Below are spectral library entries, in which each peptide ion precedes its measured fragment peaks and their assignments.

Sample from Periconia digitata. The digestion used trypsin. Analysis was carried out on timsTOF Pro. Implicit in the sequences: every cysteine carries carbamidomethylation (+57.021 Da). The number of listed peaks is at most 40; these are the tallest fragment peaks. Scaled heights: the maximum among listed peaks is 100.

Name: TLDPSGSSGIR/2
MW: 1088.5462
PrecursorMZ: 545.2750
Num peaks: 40
330.165 5 b3
381.197 3
429.206 2 y9-18^2
431.226 4
500.258 1
514.250 2 b5
519.285 3 y5
527.097 2
536.214 3
558.287 2 y6-18
563.286 2
576.304 11 y6
615.349 16
628.351 2
632.330 2
645.329 3 y7-18
650.314 4
663.336 29 y7
674.321 2
691.356 2
721.350 6
728.434 4
742.383 5 y8-18
760.388 100 y8
815.471 8
816.453 1
857.429 1
858.405 5
863.428 3
875.417 67 y9
885.401 2
891.475 2
914.463 1
915.264 1
930.503 3
998.468 3
1044.380 2
1069.414 2
1089.461 10
1749.194 2
Probability: 0.99

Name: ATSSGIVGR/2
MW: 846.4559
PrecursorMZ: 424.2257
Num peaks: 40
331.203 4 y3
388.221 4
397.716 4
402.648 4
444.285 10 y4
494.180 5
501.309 28 y5
502.168 6
512.210 4
517.280 14
526.230 4
558.320 8
570.332 4 y6-18
573.345 21
588.340 38 y6
602.312 6
603.323 5
604.307 20
616.339 10 b7
628.276 8
639.357 6
657.366 4 y7-18
658.366 7
660.355 7
664.317 4
675.372 100 y7
699.350 7
700.365 52
717.363 5
720.358 7
740.402 14
747.257 5
761.374 4
776.429 10 y8
786.390 7
788.424 7
813.380 5
828.422 48
829.400 8
967.420 4
Probability: 0.90

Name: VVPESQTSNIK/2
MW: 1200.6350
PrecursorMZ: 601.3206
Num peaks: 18
461.267 1 y4
544.256 1
562.316 1 y5
690.370 3 y6
726.292 1
744.312 1
777.404 19 y7
839.372 1
857.395 2
888.436 2 y8-18
906.447 8 y8
956.476 1
985.498 8 y9-18
987.474 2
1003.498 100 y9
1102.559 2 y10
1184.519 1
1201.651 3
Probability: 0.99

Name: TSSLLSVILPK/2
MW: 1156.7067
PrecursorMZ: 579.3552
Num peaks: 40
258.110 10 b3-18
273.534 5
300.151 5
357.253 22 y3
367.262 6
371.188 17 b4-18
383.229 7
454.301 5
470.326 8 y4
474.282 13
482.304 5
484.266 4 b5-18
498.361 10
502.272 9
519.837 6 y10-18^2
526.358 6
550.354 5
561.861 7
569.398 15 y5
585.395 5
613.386 7
643.377 7
654.400 5
656.428 94 y6
670.366 10 b7-18
683.406 6
689.378 6
694.250 5
698.475 5
702.416 10
709.470 12
751.511 6 y7-18
765.441 10
769.514 100 y7
867.478 6
882.596 44 y8
914.553 6 b9
930.564 11
969.634 87 y9
1056.646 15 y10
Probability: 0.99